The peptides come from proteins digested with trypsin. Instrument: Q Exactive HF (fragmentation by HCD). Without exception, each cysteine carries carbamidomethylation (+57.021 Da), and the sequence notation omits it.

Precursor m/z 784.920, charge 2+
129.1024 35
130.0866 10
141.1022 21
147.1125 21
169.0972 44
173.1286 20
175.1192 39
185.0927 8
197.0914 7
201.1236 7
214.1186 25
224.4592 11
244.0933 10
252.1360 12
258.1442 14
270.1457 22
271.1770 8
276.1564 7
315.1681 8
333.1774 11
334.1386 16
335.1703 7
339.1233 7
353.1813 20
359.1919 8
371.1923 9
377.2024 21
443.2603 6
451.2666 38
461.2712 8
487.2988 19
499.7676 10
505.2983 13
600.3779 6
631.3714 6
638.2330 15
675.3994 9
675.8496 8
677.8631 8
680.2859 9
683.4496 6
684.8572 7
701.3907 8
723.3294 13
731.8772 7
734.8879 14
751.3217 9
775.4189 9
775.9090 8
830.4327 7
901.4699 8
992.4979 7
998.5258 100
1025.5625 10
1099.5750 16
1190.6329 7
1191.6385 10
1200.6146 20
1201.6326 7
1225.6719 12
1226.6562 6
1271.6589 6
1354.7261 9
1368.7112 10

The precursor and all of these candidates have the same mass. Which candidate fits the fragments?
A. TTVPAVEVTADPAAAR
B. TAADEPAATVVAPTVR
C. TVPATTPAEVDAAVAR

C, TVPATTPAEVDAAVAR.

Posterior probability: 0.99
Peak labels: y1 (175.12) | y5 (487.30) | y7 (701.39) | y8 (830.43) | y9 (901.47) | y10 (998.53) | y10(2+) (499.77) | y11 (1099.58) | y12 (1200.61) | y13 (1271.66) | y14 (1368.71) | y14(2+) (684.86) | b2 (201.12) | y14-18(2+) (675.85) | a2 (173.13) | precursor-18(2+) (775.91) | internal-PAT-18 (252.14) | internal-PAT (270.15) | internal-PATT (371.19)